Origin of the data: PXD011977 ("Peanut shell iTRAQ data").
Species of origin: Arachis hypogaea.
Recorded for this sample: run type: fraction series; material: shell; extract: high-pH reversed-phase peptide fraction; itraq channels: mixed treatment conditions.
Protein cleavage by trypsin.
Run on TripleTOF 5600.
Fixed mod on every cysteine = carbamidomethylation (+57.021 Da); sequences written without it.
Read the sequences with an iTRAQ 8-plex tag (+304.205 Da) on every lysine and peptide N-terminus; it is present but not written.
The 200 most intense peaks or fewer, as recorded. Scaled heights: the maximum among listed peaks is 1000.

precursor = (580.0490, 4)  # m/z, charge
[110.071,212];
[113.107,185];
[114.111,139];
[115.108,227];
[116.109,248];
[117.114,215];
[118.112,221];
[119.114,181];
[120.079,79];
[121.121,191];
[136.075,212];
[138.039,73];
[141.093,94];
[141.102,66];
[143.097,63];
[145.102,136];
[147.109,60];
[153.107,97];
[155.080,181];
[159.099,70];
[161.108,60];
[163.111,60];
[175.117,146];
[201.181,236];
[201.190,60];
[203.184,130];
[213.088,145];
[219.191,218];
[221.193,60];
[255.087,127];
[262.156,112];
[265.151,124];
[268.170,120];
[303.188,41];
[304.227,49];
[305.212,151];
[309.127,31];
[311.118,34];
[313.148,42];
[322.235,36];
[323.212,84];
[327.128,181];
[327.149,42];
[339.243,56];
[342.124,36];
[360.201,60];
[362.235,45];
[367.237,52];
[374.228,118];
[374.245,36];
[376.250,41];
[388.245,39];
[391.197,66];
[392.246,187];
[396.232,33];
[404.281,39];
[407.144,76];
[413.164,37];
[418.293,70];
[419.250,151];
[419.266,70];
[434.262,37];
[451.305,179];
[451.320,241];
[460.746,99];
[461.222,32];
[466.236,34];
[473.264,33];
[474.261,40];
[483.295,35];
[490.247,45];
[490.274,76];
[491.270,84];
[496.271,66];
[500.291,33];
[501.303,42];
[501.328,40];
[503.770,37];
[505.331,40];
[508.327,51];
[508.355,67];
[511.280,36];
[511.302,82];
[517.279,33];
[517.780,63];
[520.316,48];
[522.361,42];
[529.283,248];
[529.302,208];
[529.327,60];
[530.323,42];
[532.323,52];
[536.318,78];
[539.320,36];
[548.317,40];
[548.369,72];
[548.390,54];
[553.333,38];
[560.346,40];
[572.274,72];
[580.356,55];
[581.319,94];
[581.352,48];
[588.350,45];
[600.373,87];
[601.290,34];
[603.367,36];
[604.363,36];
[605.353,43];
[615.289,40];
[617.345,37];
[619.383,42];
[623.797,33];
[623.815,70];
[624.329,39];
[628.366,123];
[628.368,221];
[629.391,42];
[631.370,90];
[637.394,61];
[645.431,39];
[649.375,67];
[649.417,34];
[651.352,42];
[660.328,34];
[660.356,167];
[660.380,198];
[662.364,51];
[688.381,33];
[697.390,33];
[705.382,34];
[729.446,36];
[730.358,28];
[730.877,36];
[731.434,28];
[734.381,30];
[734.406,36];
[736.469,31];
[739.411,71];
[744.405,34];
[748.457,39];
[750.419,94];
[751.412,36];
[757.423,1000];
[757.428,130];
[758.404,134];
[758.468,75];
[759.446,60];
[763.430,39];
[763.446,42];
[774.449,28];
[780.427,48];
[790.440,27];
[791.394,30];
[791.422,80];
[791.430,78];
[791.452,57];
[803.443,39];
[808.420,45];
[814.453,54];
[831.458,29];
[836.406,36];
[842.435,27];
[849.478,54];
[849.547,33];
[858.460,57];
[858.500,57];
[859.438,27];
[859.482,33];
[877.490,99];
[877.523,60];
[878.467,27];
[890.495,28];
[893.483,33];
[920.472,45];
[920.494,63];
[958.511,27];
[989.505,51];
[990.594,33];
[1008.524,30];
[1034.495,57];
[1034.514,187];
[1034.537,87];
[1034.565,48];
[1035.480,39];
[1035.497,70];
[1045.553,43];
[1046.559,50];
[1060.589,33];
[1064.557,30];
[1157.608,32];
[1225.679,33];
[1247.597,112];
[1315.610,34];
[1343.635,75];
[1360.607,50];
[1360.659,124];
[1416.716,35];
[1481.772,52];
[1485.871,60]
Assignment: SHVYENPDNVTPGIVESR [near certain]
Formula: C93[13C]7H157N28[15N]O34
Precursor error: +0.7 ppm
Share of listed intensity explained: 36%
Protein's organism: Arachis hypogaea
Observed mass: 2316.167 Da
Annotation:
imm(H) 110.071
reporter 113.107
reporter 114.111
reporter 115.108
reporter 116.109
reporter 117.114
reporter 118.112
reporter 119.114
reporter 121.121
imm(Y) 136.075
y_1+ 175.117
b_2++ 265.151
whole tag 305.212
NPD internal 327.128
y_3+ 391.197
b_1+ 392.246
b_5++ 460.746
a_2+ 501.303
b_2-H2O+ 511.302
b_2+ 529.302
a_3+ 600.373
b_8-NH3++ 615.289
b_8++ 623.815
b_3+ 628.368
y_6+ 660.356
b_10++ 730.358
y_7-H2O+ 739.411
y_7+ 757.423
b_4+ 791.430
y_15-H2O++ 836.406
y_8+ 858.460
b_5+ 920.494
b_6+ 1034.514
b_9-NH3+ 1343.635
b_9+ 1360.659